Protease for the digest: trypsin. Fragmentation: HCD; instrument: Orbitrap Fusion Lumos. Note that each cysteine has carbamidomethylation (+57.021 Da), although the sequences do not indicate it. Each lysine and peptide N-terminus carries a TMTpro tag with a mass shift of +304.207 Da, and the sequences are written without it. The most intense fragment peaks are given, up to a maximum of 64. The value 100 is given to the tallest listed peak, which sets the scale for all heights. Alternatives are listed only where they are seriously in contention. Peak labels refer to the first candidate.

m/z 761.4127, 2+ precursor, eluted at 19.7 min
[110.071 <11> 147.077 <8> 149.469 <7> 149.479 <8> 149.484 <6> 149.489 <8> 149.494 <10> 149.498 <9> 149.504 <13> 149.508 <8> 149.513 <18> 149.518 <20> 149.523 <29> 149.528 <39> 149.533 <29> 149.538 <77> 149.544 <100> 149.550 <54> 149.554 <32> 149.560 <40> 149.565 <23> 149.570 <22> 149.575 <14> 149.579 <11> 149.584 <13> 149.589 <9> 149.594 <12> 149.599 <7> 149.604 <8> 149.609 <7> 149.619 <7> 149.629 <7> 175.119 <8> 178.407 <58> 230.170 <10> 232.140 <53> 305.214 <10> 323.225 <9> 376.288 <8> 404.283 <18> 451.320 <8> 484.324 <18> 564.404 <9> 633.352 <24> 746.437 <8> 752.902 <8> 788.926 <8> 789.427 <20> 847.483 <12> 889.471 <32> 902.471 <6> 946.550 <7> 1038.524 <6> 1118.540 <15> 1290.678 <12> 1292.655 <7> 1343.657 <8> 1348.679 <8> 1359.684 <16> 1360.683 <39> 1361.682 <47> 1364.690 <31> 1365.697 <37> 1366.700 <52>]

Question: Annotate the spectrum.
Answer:
175.119: y1
232.140: y2
889.471: y8
1118.540: y10
404.283: b1
633.352: b3
746.437: b4
847.483: b5
946.550: b6
1290.678: b9
376.288: a1
752.902: p-NH3++
305.214: cleaved tag

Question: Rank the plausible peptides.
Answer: VNDLTVTQDGR
How sure: 99%